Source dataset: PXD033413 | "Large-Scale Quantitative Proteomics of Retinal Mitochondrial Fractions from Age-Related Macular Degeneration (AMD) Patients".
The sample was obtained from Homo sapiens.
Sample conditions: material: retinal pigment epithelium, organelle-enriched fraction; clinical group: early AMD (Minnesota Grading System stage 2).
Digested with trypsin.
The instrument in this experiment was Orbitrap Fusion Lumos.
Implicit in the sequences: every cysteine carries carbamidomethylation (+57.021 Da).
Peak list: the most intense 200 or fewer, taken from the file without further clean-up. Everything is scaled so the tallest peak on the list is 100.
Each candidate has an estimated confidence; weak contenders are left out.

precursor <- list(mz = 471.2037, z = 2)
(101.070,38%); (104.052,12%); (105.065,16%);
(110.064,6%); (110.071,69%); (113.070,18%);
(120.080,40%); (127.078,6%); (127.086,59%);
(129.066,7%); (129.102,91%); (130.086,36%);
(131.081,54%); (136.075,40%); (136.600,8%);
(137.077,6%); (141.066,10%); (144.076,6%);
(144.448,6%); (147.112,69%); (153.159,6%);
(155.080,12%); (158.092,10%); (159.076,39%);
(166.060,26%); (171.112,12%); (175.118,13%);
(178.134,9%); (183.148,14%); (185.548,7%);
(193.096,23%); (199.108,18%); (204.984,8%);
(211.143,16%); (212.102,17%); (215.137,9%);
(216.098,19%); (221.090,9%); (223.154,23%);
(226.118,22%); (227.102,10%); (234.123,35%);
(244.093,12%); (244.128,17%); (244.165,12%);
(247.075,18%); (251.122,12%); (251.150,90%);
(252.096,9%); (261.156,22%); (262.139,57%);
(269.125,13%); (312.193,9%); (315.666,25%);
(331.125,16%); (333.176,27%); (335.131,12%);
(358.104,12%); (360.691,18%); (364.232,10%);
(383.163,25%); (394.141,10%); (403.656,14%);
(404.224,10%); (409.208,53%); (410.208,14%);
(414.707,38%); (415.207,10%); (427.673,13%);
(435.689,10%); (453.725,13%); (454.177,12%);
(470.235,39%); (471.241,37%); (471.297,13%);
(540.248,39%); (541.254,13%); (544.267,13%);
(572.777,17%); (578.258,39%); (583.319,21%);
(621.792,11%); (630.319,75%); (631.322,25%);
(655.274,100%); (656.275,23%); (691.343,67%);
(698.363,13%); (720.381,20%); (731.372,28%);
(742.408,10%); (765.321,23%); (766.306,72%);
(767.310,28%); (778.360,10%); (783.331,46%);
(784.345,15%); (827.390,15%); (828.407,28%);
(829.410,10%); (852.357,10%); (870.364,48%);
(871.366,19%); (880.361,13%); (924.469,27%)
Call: ASQDMFDK
Assignment confidence: 0.99
Next best: n/a
Modified residues: none
Calculated monoisotopic mass: 940.3960 Da
Backbone bonds with an ion: 7 of 7
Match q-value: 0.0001
Protein's organism: Homo sapiens
Residues the ladder does not order: none
Peak identities: {"101.070": "Imm-Q", "104.052": "Imm-M", "120.080": "Imm-F", "129.102": "y_1-H2O+", "130.086": "y_1-NH3+", "131.081": "a_2+", "141.066": "b_2-H2O+", "147.112": "y_1+", "159.076": "b_2+", "244.128": "y_2-H2O+", "262.139": "y_2+", "269.125": "b_3-H2O+", "331.125": "internal SQD", "383.163": "y_6-H2O++", "394.141": "internal DMF", "409.208": "y_3+", "410.208": "y_3+ 13C", "435.689": "y_7++", "540.248": "y_4+", "541.254": "y_4+ 13C", "655.274": "y_5+", "656.275": "y_5+ 13C", "765.321": "y_6-H2O+", "766.306": "y_6-NH3+", "767.310": "y_6-NH3+ 13C", "783.331": "y_6+", "852.357": "y_7-H2O+", "870.364": "y_7+", "871.366": "y_7+ 13C"}
Probably co-isolated: GPNGYGFHLHGEK (3+, m/z 471.56): b_2+ 155.080, y_3+ 333.176, y_4+ 470.235, y_5+ 583.319, y_6+ 720.381, y_8+ 924.469